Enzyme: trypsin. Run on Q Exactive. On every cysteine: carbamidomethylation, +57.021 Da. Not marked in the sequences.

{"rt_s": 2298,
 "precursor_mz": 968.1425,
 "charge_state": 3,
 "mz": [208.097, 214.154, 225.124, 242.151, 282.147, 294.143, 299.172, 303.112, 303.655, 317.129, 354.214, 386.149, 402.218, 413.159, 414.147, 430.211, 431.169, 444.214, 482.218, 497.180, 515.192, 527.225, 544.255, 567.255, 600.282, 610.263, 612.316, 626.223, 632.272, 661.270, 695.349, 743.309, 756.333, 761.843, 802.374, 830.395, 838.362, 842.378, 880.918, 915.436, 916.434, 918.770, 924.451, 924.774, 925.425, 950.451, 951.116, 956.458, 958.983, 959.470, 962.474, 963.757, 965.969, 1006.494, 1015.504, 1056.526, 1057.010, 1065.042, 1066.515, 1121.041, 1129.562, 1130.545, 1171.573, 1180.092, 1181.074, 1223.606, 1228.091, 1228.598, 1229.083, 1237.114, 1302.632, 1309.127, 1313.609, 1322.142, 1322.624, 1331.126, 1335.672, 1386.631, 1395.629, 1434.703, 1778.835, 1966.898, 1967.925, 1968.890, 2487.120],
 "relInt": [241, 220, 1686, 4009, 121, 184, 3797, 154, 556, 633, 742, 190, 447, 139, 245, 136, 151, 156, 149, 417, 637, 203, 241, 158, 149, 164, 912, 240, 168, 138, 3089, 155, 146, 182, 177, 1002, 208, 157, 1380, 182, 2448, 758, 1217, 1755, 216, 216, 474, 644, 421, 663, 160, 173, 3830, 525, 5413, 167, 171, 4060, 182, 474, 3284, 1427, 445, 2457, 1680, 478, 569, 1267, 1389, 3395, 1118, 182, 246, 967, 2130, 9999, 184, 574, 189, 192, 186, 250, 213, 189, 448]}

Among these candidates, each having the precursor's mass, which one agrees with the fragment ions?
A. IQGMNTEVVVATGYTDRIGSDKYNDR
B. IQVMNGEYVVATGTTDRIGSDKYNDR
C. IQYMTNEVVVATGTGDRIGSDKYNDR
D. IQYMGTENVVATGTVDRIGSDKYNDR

Best fit: A
Counting the matched b and y ions gives 19 for A, 7 for B, 7 for C and 6 for D.

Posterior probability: 99%
Assigned peaks: 1331.126 (y24^2+), 1015.504 (y18^2+), 1065.042 (y19^2+), 242.151 (b2), 965.969 (y17^2+), 299.172 (b3), 1237.114 (y22^2+), 1129.562 (y20^2+), 695.349 (y5), 1180.092 (y21^2+), 916.434 (y16^2+), 1322.624 (y24-NH3^2+), 225.124 (b2-NH3), 880.918 (y15^2+), 1228.598 (y22-NH3^2+), 1302.632 (y23^2+), 830.395 (y14^2+), 1322.142 (y24-H2O^2+), 612.316 (y10^2+), 317.129 (int(QGM)), 1386.631 (y25-NH3^2+), 1228.091 (y22-H2O^2+), 1006.494 (y18-H2O^2+), 1223.606 (y10), 1121.041 (y20-NH3^2+), 402.218 (a4), 1171.573 (y21-NH3^2+), 544.255 (b5), 214.154 (a2), 527.225 (b5-NH3), 1056.526 (y19-NH3^2+), 962.474 (precursor-NH3^3+), 567.255 (y4), 444.214 (int(NTEV)), 303.112 (int(GMN)), 431.169 (int(QGMN)), 756.333 (b7-H2O), 430.211 (b4), 282.147 (b3-NH3)